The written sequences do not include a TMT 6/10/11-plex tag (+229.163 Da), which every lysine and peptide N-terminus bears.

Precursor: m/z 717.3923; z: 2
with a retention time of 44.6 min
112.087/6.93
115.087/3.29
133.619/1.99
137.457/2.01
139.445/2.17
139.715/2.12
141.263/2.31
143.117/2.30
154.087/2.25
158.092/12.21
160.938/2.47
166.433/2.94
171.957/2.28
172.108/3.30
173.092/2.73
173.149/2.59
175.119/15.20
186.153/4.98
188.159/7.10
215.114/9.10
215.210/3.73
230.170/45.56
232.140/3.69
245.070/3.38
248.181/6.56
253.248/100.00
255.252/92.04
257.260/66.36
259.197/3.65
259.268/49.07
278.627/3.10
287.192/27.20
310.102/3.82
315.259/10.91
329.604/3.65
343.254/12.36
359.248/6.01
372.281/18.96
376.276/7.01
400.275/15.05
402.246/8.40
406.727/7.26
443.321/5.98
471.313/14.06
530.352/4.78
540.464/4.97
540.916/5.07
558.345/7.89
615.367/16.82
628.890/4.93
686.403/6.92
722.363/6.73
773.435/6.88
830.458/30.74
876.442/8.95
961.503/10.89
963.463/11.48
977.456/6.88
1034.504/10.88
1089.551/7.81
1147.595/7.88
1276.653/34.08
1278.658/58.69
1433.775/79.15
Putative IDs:
1. GLASGASGMAGLGR (99%)
Chemical formula: C56[13C]4H105N18[15N]O19S
Calculated mass: 1432.7659 Da
Error: +2.9 ppm
Explained intensity: 42%
Source protein: GLC7-interacting protein 2 (KIW84_061702, A0A9D4W6E2)
Taxon: Pisum sativum
Observed mass: 1432.770 Da
Peak identities: 1433.78 precursor, 230.17 cleaved tag, 830.46 b8, 287.19 b1, 372.28 a2, 615.37 b5, 175.12 y1, 400.28 b2, 471.31 b3, 158.09 y1-NH3, 963.46 y11, 961.50 b9, 1034.50 y12, 215.11 y2-NH3, 876.44 y10, 402.25 y4, 558.35 b4, 1147.60 y13, 1089.55 b11, 112.09 imm R-NH3, 686.40 b6, 773.44 b7, 443.32 a3, 530.35 a4, 232.14 y2, 259.20 a1

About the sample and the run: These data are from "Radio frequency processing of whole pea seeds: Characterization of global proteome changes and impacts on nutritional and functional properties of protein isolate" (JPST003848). Sample source (organism): Lathyrus oleraceus subsp. oleraceus. Experimental condition: material: seed protein isolate. Protease used: trypsin. Measurements were performed with Q Exactive as the instrument.